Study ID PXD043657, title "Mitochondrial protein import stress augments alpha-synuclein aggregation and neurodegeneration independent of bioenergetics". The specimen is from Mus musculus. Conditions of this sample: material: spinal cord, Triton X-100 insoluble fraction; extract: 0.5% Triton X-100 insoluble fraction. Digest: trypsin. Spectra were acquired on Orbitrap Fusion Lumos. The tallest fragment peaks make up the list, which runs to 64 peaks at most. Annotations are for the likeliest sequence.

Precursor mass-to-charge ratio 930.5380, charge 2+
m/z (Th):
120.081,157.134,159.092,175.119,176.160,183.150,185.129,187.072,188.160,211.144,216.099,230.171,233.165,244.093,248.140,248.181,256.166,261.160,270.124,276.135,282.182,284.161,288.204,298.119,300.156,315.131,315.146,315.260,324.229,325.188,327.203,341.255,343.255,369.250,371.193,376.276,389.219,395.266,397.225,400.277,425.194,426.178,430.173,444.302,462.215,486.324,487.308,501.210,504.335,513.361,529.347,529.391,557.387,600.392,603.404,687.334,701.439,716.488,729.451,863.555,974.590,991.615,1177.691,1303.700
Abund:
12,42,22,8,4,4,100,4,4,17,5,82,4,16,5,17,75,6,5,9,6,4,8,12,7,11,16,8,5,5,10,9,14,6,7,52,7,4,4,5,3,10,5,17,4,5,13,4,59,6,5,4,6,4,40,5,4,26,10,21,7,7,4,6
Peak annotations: 376.276 (y1); 504.335 (y2); 603.404 (y3); 716.488 (y4); 863.555 (y5); 991.615 (y6); 1177.691 (y7); 185.129 (b2); 256.166 (b3); 369.250 (b4); 486.324 (y2-H2O); 487.308 (y2-NH3); 974.590 (y6-NH3); 157.134 (a2); 341.255 (a4); 187.072 (internal AD); 216.099 (internal DQ-CO); 233.165 (internal FL-CO); 244.093 (internal DQ); 248.140 (internal QF-CO); 261.160 (internal FL); 276.135 (internal QF); 300.156 (internal LAD); 315.131 (internal ADQ); 315.146 (internal QW); 327.203 (internal AALA); 371.193 (internal ALAD); 389.219 (internal QFL); 430.173 (internal DQW); 462.215 (internal WQF); 501.210 (internal ADQW); 120.081 (Imm-F); 159.092 (Imm-W); 230.171 (tag ion)
Best hit: LAALADQWQFLVQK[TMT6plex] [99%]
Mods: a TMT 6/10/11-plex tag on K14
Theoretical neutral mass: 1859.0508 Da
Cleavages seen: 10 of 13
Organism: Mus musculus
Measured neutral mass: 1859.061 Da
Order not fixed by the main ion series: L1-A2, A5-Q7